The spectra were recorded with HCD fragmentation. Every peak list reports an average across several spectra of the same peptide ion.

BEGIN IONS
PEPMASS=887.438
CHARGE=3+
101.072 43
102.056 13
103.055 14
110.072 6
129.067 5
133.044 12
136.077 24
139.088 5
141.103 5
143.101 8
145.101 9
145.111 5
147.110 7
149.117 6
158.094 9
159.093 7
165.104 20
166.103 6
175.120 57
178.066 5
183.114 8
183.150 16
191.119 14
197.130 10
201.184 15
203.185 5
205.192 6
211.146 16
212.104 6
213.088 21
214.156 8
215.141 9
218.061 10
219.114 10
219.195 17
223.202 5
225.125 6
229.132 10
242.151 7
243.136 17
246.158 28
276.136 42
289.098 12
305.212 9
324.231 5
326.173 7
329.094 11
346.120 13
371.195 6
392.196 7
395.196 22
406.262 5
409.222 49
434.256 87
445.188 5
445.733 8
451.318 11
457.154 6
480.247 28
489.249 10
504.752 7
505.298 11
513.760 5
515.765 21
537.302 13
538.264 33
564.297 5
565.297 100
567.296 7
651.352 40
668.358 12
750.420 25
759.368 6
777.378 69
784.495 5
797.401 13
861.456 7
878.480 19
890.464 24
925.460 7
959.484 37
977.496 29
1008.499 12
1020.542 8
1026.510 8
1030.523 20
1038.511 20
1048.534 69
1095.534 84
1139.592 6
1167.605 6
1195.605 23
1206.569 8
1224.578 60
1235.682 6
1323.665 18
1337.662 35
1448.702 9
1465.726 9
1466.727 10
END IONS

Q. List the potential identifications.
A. (itraq8)-EMPDLSAFQLEGC(cam)QVLEYAR
Match confidence: 0.99

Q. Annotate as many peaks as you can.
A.
| m/z | ion |
|---|---|
| 101.07 | imm Q |
| 102.06 | imm E |
| 133.04 | imm C(cam) |
| 136.08 | imm Y |
| 158.09 | y(1)-NH3 |
| 175.12 | y(1) |
| 191.12 | internal-AF-CO |
| 213.09 | internal-PD |
| 214.16 | internal-QL-CO |
| 215.14 | internal-LE-CO |
| 218.06 | internal-GC(cam) |
| 219.11 | internal-AF |
| 225.13 | internal-LE-H2O |
| 229.13 | y(2)-NH3 |
| 242.15 | internal-QL |
| 243.14 | internal-LE |
| 246.16 | y(2) |
| 276.14 | internal-FQ |
| 289.10 | internal-C(cam)Q |
| 305.21 | tag ion |
| 326.17 | internal-PDL |
| 346.12 | internal-GC(cam)Q |
| 371.20 | internal-QLE |
| 392.20 | y(3)-NH3 |
| 406.26 | a(1) |
| 409.22 | y(3) |
| 434.26 | b(1) |
| 445.19 | internal-GC(cam)QV |
| 537.30 | a(2) |
| 538.26 | y(4) |
| 565.30 | b(2) |
| 651.35 | y(5) |
| 750.42 | y(6) |
| 759.37 | b(4)-H2O |
| 777.38 | b(4) |
| 861.46 | y(7)-NH3 |
| 878.48 | y(7) |
| 890.46 | b(5) |
| 959.48 | b(6)-H2O |
| 977.50 | b(6) |
| 1020.54 | a(7) |
| 1030.52 | b(7)-H2O |
| 1038.51 | y(8) |
| 1048.53 | b(7) |
| 1095.53 | y(9) |
| 1167.61 | a(8) |
| 1195.61 | b(8) |
| 1206.57 | y(10)-H2O |
| 1224.58 | y(10) |
| 1323.67 | b(9) |
| 1337.66 | y(11) |
| 1448.70 | y(12)-NH3 |
| 1465.73 | y(12) |
| 1466.73 | y(12) M+1 |

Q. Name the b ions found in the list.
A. b1, b2, b4, b5, b6, b7, b8 and b9.

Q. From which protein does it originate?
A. tRNA pseudouridine synthase D (truD, Q57261), residues 97 to 116.

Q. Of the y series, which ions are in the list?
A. y1, y2, y3, y4, y5, y6, y7, y8, y9, y10, y11 and y12.